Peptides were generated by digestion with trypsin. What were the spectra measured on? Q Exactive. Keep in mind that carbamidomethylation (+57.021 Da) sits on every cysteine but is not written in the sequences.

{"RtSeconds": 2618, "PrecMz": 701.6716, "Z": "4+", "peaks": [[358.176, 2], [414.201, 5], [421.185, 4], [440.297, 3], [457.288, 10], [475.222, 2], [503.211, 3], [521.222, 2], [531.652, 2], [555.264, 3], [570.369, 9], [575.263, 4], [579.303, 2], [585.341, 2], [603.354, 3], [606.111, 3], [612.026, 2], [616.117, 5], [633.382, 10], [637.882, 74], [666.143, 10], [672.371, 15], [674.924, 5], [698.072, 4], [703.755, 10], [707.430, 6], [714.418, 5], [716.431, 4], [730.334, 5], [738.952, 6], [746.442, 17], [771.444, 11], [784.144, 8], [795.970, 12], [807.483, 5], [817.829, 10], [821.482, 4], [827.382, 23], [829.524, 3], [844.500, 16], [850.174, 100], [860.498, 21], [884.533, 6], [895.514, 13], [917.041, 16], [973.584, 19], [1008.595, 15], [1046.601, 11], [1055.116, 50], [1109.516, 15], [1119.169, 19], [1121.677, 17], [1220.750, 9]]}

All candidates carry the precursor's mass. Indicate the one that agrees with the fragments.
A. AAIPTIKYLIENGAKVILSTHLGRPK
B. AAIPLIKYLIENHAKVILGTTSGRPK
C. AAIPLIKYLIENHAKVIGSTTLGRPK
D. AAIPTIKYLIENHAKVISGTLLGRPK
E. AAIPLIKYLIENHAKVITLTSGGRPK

AAIPTIKYLIENGAKVILSTHLGRPK, choice A.

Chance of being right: 99%
Marked peaks:
414.201 → int IENG
457.288 → y4
570.369 → y5
603.354 → int PTIKY
637.882 → y23⁴⁺
674.924 → y12²⁺
703.755 → y19³⁺
707.430 → y6
716.431 → int PTIKYL
738.952 → y14²⁺
746.442 → y20³⁺
784.144 → y21³⁺
795.970 → y15²⁺
817.829 → y22³⁺
850.174 → y23³⁺
860.498 → y16²⁺
895.514 → y8
917.041 → y17²⁺
973.584 → y18²⁺
1008.595 → y9
1046.601 → y19-NH3²⁺
1055.116 → y19²⁺
1119.169 → y20²⁺
1121.677 → y10
1220.750 → y11